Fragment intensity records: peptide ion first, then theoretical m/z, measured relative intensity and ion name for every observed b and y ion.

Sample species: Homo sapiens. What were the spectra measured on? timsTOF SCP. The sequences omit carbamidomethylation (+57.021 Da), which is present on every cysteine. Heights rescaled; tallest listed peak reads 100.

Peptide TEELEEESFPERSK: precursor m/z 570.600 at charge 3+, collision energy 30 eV
425.725 100 y7^2
602.267 35 b5
616.341 81 y5
619.288 36 y10^2
675.830 32 y11^2
740.352 94 y12^2
763.410 51 y6
804.873 30 y13^2
850.442 29 y7
860.352 38 b7
979.484 30 y8
1108.527 80 y9

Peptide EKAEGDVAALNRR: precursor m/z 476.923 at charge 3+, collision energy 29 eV
279.677 8 y4^2
315.196 11 y5^2
329.182 7 b3
350.714 10 y6^2
400.248 31 y7^2
436.211 10 b9^2
445.263 7 y3
457.762 8 y8^2
458.225 7 b4
486.273 49 y9^2
515.246 2 b5
550.794 22 y10^2
558.347 6 y4
586.313 100 y11^2
627.826 8 b12^2
629.384 3 y5
630.273 4 b6
650.360 19 y12^2
700.421 6 y6
729.341 4 b7
971.538 2 y9

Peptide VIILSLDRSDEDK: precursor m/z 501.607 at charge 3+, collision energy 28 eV
326.244 41 b3
391.182 41 y3
439.328 35 b4
506.209 16 y4
532.746 48 y9^2
589.288 51 y10^2
593.241 26 y5
645.830 100 y11^2
702.372 32 y12^2
749.342 24 y6
864.369 18 y7
977.453 46 y8
1064.485 25 y9
1177.570 25 y10

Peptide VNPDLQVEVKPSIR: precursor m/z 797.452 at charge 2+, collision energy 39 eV
426.198 67 b4
472.288 100 y4
539.282 54 b5
600.383 36 y5
667.341 68 b6
699.451 52 y6
766.409 37 b7
828.494 63 y7
927.562 17 y8
1055.621 70 y9
1122.615 7 b10
1168.705 8 y10